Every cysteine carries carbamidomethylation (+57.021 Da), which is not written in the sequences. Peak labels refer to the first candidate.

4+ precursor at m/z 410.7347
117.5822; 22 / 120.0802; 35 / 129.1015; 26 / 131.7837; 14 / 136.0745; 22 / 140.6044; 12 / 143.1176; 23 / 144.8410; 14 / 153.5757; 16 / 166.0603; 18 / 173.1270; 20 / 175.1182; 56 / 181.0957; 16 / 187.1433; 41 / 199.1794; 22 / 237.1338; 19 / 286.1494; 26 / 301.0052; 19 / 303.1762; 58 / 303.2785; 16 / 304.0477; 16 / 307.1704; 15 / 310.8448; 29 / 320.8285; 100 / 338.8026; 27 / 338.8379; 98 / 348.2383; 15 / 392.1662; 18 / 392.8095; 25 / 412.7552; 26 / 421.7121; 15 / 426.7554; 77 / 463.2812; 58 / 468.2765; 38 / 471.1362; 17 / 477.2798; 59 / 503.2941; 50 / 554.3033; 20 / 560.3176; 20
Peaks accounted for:
175.1182 y1
303.1762 y2
503.2941 y4
426.7554 b7^2
477.2798 b8^2
286.1494 y2-17
468.2765 b8-18^2
560.3176 b10-18^2
What it could be:
1. RLSRPLETPSSLQR | 90%
Chemical formula: C69H122N24O22 | Monoisotopic mass: 1638.9166 Da | Precursor error: -4.2 ppm | Taxon: Nitrospira moscoviensis | Measured neutral mass: 1638.910 Da | Order taken from the database: R1-E7, P9-S10, S11-L12

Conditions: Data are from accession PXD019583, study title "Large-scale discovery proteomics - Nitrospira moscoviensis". Species sampled: Nitrospira moscoviensis. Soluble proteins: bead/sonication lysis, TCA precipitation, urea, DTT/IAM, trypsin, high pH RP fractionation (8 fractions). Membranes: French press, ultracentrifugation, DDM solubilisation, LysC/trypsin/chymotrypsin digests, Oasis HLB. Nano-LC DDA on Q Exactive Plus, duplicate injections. Recorded for this sample: run type: fraction series; strain: M-1; genome: NZ_CP011801.1; material: cells; medium: NOB mineral salts medium with nitrite; setting: membrane bioreactor, steady state; extract: soluble protein fraction, high pH reversed-phase fractionated; fraction: high pH fraction 6. The protease used was trypsin.